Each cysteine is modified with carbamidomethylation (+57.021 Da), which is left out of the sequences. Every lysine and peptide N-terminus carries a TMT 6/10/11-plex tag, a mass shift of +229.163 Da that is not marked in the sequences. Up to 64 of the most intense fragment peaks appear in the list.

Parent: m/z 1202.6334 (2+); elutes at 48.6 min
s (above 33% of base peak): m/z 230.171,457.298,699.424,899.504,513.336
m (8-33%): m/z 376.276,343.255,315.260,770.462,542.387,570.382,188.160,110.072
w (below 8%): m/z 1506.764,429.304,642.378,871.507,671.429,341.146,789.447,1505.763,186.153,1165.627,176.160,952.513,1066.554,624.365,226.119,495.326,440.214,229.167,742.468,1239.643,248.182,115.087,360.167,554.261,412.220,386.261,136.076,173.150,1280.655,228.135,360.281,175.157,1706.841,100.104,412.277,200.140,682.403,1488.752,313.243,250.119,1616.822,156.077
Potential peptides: {"INLEAEPQDVNYFEHK": "confident, 99%"}
PTMs: only the fixed ones; Matched intensity: 91%; Bond coverage: 14 of 15; Source protein: PDZ and LIM domain protein 3 (Pdlim3, A0A1B0GSX6); Location: 103-118; Observed mass: 2403.252 Da
Ion assignments: 230.171 is cleaved tag, 457.298 is b2, 699.424 is b4, 899.504 is b6, 513.336 is y2, 376.276 is y1, 343.255 is b1, 315.260 is a1, 770.462 is b5, 542.387 is a3, 570.382 is b3, 110.072 is imm(H), 1506.764 is y10 iso1, 429.304 is a2, 642.378 is y3, 871.507 is a6, 671.429 is a4, 341.146 is PQD internal, 789.447 is y4, 1505.763 is y10, 1165.627 is y7, 952.513 is y5, 1066.554 is y6, 624.365 is y3-H2O, 226.119 is PQ internal, 495.326 is y2-H2O, 440.214 is PQDV internal, 742.468 is a5, 1239.643 is b9, 554.261 is PQDVN internal, 136.076 is imm(Y), 1280.655 is y8, 228.135 is NL internal, 200.140 is NL-CO internal, 682.403 is b4-NH3

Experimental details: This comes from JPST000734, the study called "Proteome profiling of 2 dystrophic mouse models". Organism: Mus musculus. Enzyme used for proteolysis: trypsin. Fragment spectra were generated by HCD and measured on Q Exactive.